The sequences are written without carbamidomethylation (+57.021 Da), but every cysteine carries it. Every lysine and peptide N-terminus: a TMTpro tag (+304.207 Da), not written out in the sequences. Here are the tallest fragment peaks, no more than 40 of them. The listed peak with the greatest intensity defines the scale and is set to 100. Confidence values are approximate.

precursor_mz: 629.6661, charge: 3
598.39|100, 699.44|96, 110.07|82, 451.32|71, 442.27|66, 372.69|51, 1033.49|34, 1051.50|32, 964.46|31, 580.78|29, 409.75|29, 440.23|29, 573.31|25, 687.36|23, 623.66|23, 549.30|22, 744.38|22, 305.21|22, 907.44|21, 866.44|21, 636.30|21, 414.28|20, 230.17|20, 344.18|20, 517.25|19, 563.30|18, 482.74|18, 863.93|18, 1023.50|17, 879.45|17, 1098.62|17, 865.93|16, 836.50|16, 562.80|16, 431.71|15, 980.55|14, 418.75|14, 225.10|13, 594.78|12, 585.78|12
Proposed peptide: HMNGYGSHTFK [0.99]
PTMs: only the fixed ones
Mass error: +0.5 ppm
Backbone bonds with an ion: 10 of 10
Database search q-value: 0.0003
Neutral mass: 1885.976 Da
What each peak is: y1 +K at 451.32, y2 +F at 598.39, y3 +T at 699.44, y4 +H at 836.50, y4 2+ at 418.75, y6 +GS at 980.55, b1 +H at 442.27, b2 +M at 573.31, b3 +N at 687.36, b3 2+ at 344.18, b4 +G at 744.38, b4 2+ at 372.69, b5 +Y at 907.44, b6 +G at 964.46, b6 2+ at 482.74, b7 +S at 1051.50, b8 2+ +H at 594.78, y4-H2O 2+ at 409.75, y7-H2O 2+ at 563.30, b7-H2O at 1033.49, b7-H2O 2+ at 517.25, b8-H2O 2+ at 585.78, b9-H2O 2+ at 636.30, a1 at 414.28, a5 at 879.45, a7 at 1023.50, precursor-H2O 3+ at 623.66, internal SH at 225.10, imm(H) at 110.07, whole tag at 305.21

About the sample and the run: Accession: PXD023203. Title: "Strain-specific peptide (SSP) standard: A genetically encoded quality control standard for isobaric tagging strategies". The origin of the sample is Mus musculus. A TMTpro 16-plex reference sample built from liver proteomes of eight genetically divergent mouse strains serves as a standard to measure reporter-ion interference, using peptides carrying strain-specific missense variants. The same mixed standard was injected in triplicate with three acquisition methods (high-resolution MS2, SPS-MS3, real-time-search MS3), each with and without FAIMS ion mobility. Experimental condition: material: liver; mixed channels: liver from 8 mouse strains (129S1/SvImJ, A/J, C57BL/6J, CAST/EiJ, NOD/ShiLtJ, NZO/HlLtJ, PWK/PhJ, WSB/EiJ). The peptides result from digestion with trypsin. Fragmentation was carried out by HCD, with Orbitrap Eclipse as the instrument.